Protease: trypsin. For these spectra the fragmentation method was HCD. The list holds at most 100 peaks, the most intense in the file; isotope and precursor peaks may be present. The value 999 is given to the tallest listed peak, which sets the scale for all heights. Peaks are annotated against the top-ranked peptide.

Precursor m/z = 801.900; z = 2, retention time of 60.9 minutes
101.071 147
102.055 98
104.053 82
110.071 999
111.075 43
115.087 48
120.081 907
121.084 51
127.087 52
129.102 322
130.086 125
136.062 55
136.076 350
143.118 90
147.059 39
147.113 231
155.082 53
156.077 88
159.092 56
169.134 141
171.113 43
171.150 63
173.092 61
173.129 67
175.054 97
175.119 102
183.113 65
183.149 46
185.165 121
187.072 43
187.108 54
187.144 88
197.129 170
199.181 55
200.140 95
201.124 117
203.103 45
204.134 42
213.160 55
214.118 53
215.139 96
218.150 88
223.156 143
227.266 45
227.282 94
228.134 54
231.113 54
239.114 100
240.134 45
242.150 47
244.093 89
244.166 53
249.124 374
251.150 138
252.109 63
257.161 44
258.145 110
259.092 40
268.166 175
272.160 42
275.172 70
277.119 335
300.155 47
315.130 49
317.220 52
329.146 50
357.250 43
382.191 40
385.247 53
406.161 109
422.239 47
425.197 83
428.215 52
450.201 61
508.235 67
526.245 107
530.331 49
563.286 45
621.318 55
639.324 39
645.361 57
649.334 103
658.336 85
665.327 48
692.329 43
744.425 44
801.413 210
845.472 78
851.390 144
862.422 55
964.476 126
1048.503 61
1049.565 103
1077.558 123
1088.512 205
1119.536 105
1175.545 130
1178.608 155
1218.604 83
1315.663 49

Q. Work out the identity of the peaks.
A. 147.113 = y1, 275.172 = y2, 422.239 = y3, 665.327 = y5, 851.390 = y7, 964.476 = y8, 1077.558 = y9, 1178.608 = y10, 1315.663 = y11, 658.336 = y11 2+, 175.054 = b1, 425.197 = b3, 526.245 = b4, 639.324 = b5, 129.102 = y1-H2O, 130.086 = y1-NH3, 257.161 = y2-H2O, 258.145 = y2-NH3, 649.334 = y11-H2O 2+, 508.235 = b4-H2O, 621.318 = b5-H2O, 147.059 = a1, 300.155 = LGE internal, 385.247 = TLLG internal, 101.071 = Q immonium, 102.055 = E immonium, 104.053 = M immonium, 110.071 = H immonium, 120.081 = F immonium, 111.075 = H immonium M+1, 121.084 = F immonium M+1

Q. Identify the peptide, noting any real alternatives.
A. [+43.0058]-MIHTLLGEENFQK
Probability correct: 0.85
Competing matches: anything else - 0.15

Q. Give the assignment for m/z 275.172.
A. m/z 275.172 is assigned as y2, that is, the last 2 residues (QK), charge 1+.